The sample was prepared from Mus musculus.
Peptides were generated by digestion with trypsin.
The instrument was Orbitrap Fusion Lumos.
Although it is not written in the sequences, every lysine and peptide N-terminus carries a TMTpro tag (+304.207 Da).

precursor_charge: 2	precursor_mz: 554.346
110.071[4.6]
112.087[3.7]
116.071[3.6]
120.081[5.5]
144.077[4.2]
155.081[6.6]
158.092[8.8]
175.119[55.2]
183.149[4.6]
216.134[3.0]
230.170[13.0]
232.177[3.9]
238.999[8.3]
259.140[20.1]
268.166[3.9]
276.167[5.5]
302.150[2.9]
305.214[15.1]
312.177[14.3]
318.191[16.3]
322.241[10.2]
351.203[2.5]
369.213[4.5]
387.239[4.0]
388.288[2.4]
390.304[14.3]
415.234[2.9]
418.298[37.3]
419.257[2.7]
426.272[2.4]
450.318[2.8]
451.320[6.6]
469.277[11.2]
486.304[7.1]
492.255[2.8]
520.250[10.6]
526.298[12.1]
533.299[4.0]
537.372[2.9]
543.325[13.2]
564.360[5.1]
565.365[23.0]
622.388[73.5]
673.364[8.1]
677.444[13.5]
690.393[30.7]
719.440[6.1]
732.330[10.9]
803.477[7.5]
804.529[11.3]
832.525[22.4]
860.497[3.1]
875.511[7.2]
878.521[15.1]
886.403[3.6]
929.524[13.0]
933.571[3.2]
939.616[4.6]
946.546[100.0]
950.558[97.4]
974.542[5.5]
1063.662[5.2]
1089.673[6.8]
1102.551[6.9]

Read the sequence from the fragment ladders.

Precursor m/z 554.346 at 2+ works out to 1106.677 Da neutral mass.

y fragments, read from the C-terminus, starting with one water and one proton (19.018):
y1 175.119: +156.101 = R
y2 276.167: +101.048 = T
y4 486.304: +210.137 = maybe L/I + P; order not shown
y5 543.325: +57.021 = G
y6 690.393: +147.068 = F
What is left from the last y ion to MH+: 417.29 = L/I with the terminal +304.21

For the b series, read from the N-terminus and start from a proton (1.007):
b1 418.298: +417.291 = L/I with the terminal +304.21
b2 565.365: +147.067 = F
b3 622.388: +57.023 = G
b4 719.440: +97.052 = P
b5 832.525: +113.085 = L/I
b6 933.571: +101.046 = T
Step from the final b ion to the whole peptide (MH+ - H2O): 156.10 = R

The peptide comes out as LFGPLTR, calculated mass 1106.677 Da. The masses do not tell L from I, so that choice is not read from the ladders.

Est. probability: 99%
Peaks accounted for:
ion	m/z
imm(R-NH3)	112.087
imm(F)	120.081
int. GP	155.081
y(1)-NH3+	158.092
y(1)+	175.119
y(2)-NH3+	259.140
int. GPL	268.166
y(2)+	276.167
int. FGP	302.150
intact tag	305.214
int. GPLT	369.213
a(1)+	390.304
int. FGPL	415.234
b(1)+	418.298
y(4)-NH3+	469.277
y(4)+	486.304
y(5)-NH3+	526.298
a(2)+	537.372
y(5)+	543.325
b(2)+	565.365
b(3)+	622.388
y(6)-NH3+	673.364
y(6)+	690.393
b(4)+	719.440
a(5)+	804.529
b(5)+	832.525
b(6)+	933.571